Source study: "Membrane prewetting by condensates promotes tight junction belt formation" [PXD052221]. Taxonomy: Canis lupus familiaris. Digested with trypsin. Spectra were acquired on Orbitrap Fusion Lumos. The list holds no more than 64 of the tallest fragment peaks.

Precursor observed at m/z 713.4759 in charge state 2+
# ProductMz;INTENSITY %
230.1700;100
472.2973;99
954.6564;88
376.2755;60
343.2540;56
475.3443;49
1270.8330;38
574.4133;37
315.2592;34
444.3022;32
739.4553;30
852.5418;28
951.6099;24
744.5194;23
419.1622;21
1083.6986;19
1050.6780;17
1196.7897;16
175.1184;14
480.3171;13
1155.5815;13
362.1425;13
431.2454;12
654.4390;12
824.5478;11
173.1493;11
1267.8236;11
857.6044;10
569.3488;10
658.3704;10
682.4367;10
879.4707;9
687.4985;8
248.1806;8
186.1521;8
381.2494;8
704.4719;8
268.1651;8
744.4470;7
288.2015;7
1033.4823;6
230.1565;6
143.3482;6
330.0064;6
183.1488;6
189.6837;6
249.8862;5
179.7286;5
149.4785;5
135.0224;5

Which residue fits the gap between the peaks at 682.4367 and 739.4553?
The residue matching the gap of 57.0186 is glycine (G), residue mass 57.0215.

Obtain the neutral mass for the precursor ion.
Mass (neutral) 1424.937 Da, computed as (m/z − 1.00728) × 2.

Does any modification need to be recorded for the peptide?
Yes, list a TMT 6/10/11-plex tag on the N-terminus and a TMT 6/10/11-plex tag on K9.

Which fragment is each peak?
y1 376.28
y2 475.34
y3 574.41
y4 687.50
y5 744.52
y6 857.60
y7 954.66
y8 1083.70
b1 343.25
b2 472.30
b3 569.35
b4 682.44
b5 739.46
b6 852.54
b7 951.61
b8 1050.68
a1 315.26
a2 444.30
a4 654.44
a6 824.55
parent-H2O++ 704.47
int PLG 268.17
int PLGI 381.25
int PLGIV 480.32
tag ion 230.17

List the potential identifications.
(+229.16)-LEPLGIVVK(+229.16)
P(correct): 99%

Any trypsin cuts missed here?
None present.